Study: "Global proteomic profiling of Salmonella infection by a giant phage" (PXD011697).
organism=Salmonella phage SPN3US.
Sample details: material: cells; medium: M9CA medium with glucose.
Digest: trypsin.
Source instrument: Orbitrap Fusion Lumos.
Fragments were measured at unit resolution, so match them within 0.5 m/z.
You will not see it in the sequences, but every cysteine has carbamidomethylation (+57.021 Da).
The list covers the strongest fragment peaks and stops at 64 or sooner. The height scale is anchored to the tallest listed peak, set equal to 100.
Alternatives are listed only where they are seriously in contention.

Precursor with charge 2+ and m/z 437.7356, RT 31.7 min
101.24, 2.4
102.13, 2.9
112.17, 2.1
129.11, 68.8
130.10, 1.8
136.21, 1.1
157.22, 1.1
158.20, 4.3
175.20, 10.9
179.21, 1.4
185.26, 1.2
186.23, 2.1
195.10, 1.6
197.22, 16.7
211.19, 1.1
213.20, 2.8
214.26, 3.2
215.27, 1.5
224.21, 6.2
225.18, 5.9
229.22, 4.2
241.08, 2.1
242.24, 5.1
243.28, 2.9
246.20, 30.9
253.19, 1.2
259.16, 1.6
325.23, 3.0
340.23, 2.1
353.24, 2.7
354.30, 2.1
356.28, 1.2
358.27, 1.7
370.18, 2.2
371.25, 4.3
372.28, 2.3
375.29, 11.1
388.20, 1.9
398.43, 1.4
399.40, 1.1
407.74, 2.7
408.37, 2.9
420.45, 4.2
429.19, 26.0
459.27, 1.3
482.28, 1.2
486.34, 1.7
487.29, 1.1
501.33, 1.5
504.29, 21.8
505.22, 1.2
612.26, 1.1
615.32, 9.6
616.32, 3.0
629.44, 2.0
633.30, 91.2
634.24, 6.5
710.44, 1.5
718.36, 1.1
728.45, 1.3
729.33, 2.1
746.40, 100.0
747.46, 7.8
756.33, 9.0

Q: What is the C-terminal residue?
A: Arginine [R].

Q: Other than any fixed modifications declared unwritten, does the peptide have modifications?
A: No, there is none to report.

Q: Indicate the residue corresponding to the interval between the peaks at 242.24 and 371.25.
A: That is a gap of 129.01, so it matches glutamate (E) (residue mass 129.04).

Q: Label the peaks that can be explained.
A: 175.20 [y(1) +R], 246.20 [y(2) +A], 375.29 [y(3) +E], 504.29 [y(4) +E], 633.30 [y(5) +E], 746.40 [y(6) +L], 242.24 [b(2) +KL], 371.25 [b(3) +E], 158.20 [y(1)-NH3], 229.22 [y(2)-NH3], 615.32 [y(5)-H2O], 729.33 [y(6)-NH3], 224.21 [b(2)-H2O], 353.24 [b(3)-H2O], 101.24 [a(1)], 214.26 [a(2)], 505.22 [y(4) iso1], 634.24 [y(5) iso1], 747.46 [y(6) iso1]

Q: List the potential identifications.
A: KLEEEAR
ID confidence: 99%

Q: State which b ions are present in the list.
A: b2 and b3.